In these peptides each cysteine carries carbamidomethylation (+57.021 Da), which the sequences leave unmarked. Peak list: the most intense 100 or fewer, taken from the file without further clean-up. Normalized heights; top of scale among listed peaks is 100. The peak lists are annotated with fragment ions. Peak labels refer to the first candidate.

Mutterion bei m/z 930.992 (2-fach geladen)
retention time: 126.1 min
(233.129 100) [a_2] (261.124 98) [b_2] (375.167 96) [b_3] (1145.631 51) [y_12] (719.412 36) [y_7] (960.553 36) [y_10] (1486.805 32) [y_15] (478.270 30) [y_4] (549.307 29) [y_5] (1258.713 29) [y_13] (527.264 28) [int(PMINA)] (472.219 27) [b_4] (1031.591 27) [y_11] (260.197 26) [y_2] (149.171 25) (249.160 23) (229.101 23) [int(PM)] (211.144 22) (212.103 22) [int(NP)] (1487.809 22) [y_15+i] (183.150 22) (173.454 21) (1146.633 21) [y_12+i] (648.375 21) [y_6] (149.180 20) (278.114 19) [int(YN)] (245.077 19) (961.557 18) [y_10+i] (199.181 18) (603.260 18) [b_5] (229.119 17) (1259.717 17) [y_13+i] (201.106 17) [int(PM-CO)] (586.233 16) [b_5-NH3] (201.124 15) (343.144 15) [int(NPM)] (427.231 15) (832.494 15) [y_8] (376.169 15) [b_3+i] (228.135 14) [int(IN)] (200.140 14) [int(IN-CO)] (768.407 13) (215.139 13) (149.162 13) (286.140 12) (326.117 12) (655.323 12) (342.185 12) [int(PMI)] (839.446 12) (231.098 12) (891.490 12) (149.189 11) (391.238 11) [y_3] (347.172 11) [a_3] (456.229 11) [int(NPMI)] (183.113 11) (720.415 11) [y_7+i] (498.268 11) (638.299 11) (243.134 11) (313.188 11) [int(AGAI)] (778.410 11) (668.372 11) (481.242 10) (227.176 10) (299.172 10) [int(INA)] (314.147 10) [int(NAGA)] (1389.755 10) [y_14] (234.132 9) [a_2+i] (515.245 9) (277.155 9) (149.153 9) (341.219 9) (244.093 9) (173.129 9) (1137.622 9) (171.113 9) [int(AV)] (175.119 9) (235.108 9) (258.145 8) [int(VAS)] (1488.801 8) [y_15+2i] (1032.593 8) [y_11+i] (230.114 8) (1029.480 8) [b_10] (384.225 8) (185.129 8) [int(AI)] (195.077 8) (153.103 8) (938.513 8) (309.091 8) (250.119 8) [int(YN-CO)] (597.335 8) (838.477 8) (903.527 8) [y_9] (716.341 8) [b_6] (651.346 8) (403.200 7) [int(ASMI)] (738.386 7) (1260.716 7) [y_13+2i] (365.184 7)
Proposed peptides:
1) PYNPMINAGAIAVASMIK, almost certain, 99%
Modifications: none | Monoisotopic mass: 1859.9638 Da | Share of listed intensity explained: 65% | Backbone bonds with an ion: 15 of 17 | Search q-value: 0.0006 | Species: Fusobacterium nucleatum | Observed mass: 1859.969 Da | Order not shown by the fragments: P1-Y2, I17-K18

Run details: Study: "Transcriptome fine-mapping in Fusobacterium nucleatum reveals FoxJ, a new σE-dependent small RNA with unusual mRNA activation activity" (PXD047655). Species: Fusobacterium nucleatum subsp. nucleatum ATCC 23726. Conditions of this sample: strain: ATCC 23726; material: cells; genome: NZ_CP028109.1. Cleaved with trypsin. Note that the data were acquired on Orbitrap Fusion with HCD fragmentation.